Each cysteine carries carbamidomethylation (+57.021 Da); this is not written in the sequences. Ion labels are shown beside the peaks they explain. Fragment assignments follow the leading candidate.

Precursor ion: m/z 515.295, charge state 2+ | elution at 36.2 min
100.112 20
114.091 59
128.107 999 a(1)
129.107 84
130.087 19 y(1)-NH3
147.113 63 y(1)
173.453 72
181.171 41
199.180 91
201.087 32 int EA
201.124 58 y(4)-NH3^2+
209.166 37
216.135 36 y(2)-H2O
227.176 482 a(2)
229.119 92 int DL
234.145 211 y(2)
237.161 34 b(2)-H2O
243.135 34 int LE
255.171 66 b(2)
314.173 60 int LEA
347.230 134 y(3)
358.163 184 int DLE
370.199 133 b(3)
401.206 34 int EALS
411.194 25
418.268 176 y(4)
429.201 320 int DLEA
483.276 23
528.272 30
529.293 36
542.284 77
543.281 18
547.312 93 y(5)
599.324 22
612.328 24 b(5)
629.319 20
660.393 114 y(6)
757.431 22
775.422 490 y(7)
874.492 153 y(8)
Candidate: (ac)-IVDLEALSK 0.90
Mods: acetylation on the N-terminus
Molecular formula: C46H80N10O16
Bond coverage: 8 of 8
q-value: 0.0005
From protein: L-methionine gamma-lyase (FN1419, Q8RDT4)
Residues: 163-171
Protein's organism: Fusobacterium nucleatum
Precursor neutral mass: 1028.575 Da
Order not fixed by the main ion series: none

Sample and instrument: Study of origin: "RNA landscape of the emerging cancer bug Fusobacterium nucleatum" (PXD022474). The sample was sourced from Fusobacterium nucleatum subsp. nucleatum ATCC 23726. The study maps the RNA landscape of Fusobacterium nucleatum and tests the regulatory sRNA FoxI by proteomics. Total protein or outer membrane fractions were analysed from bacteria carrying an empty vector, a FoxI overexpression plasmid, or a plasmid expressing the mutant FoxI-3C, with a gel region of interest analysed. Sample conditions: strain: ATCC 23726. Digestion enzyme: trypsin. Spectra were recorded on Orbitrap Fusion using HCD fragmentation.